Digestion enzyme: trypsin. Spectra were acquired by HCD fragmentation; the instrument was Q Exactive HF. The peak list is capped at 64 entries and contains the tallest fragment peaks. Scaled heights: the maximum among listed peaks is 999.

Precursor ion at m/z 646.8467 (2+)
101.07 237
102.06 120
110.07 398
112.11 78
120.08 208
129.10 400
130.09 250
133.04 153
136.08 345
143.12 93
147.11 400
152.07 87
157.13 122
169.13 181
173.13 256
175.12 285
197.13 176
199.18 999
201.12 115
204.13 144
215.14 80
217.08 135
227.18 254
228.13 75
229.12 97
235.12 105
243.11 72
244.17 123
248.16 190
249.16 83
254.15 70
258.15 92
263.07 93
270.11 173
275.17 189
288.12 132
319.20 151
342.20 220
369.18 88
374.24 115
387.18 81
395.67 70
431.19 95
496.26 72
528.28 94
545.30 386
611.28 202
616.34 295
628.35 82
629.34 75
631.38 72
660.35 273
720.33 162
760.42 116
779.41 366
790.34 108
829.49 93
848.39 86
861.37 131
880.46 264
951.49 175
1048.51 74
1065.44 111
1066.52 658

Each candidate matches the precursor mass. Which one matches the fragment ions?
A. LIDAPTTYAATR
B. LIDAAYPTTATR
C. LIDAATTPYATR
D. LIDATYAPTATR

Answer: D

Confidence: secure
Explained peaks: 136.08 imm Y | 175.12 y1 | 199.18 a2 | 227.18 b2 | 270.11 internal DAT-H2O | 288.12 internal DAT | 342.20 b3 | 528.28 y5-NH3 | 545.30 y5 | 616.34 y6 | 779.41 y7 | 880.46 y8 | 951.49 y9 | 1048.51 y10-H2O | 1066.52 y10